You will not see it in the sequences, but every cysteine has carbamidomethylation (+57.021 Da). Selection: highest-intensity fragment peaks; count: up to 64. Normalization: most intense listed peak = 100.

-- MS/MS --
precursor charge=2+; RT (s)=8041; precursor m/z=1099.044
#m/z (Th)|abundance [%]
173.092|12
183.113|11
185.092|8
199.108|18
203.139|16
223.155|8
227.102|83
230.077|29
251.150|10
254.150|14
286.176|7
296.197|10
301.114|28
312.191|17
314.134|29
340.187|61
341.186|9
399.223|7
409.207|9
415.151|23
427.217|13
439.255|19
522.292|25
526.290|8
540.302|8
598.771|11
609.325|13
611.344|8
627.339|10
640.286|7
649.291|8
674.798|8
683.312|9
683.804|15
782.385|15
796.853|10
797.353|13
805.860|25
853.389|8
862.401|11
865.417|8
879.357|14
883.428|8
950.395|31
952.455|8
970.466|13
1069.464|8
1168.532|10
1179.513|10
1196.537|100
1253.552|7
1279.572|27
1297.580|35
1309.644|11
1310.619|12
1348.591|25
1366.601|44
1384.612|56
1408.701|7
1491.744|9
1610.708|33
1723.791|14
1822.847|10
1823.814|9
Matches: {"NDANPETHAFVTSPEIVTALA": "99%"}
Modifications: none
Formula: C96H149N25O34
Calculated monoisotopic mass: 2196.0699 Da
Intensity explained: 72%
Bond coverage: 11 of 20
Protein's organism: Mus musculus
Measured neutral mass: 2196.073 Da
Peptide ends: one end was not made by the enzyme
Order not shown by the fragments: N1-D2, N4-H8, F10-V11, P14-E15, T18-A19, L20-A21
Peak labels: 1196.54 -> b11 | 227.10 -> internal PE | 340.19 -> internal PEI | 1384.61 -> b13 | 1366.60 -> b13-H2O | 1297.58 -> b12 | 1610.71 -> b15 | 950.40 -> b9 | 314.13 -> internal SPE | 230.08 -> b2 | 301.11 -> b3 | 1279.57 -> b12-H2O | 805.86 -> b15++ | 439.26 -> internal PEIV | 199.11 -> internal PE-CO | 203.14 -> y2 | 683.80 -> b13-H2O++ | 879.36 -> b8 | 1723.79 -> b16 | 427.22 -> internal SPEI | 797.35 -> b15-H2O++ iso1 | 173.09 -> internal TA | 598.77 -> b11++ | 862.40 -> b16++ | 796.85 -> b15-H2O++ | 1822.85 -> b17 | 1179.51 -> b11-NH3 | 1168.53 -> a11 | 683.31 -> internal PETHAF | 185.09 -> internal SP | 611.34 -> internal PEIVTA | 540.30 -> internal PEIVT | 853.39 -> b16-H2O++ | 649.29 -> b12++ | 286.18 -> internal TAL | 640.29 -> b12-H2O++

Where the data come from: The sample derives from Mus musculus. Conditions of this sample: genotype: wild type. Proteins were subjected to digestion with trypsin. Mass spectrometer Q Exactive Plus, fragmentation HCD.